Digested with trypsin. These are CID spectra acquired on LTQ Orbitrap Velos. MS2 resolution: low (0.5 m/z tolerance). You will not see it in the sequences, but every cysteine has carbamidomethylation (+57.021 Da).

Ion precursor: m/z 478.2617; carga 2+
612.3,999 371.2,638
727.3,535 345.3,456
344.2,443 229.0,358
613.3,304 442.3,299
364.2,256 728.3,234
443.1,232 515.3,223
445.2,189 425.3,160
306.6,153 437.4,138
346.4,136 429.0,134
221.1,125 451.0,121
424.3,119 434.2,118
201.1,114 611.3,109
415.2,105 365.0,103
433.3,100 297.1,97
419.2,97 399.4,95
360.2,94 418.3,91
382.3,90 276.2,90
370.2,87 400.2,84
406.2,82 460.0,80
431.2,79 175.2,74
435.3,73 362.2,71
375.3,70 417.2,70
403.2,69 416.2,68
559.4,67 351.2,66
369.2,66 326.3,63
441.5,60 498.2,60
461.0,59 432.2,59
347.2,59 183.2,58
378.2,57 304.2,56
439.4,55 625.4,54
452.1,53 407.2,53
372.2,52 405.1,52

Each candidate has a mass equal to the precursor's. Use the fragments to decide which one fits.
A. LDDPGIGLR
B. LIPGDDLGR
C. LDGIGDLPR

The answer is A. The counts of b and y ions that match are 12 for A, 5 for B and 5 for C.

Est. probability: 0.99
Matched peaks: 175.2 y1 | 201.1 a2 | 229.0 b2 | 306.6 y6++ | 344.2 b3 | 345.3 y3 | 364.2 y7++ | 515.3 y5 | 611.3 b6 | 612.3 y6 | 613.3 y6 isotope | 727.3 y7 | 728.3 y7 isotope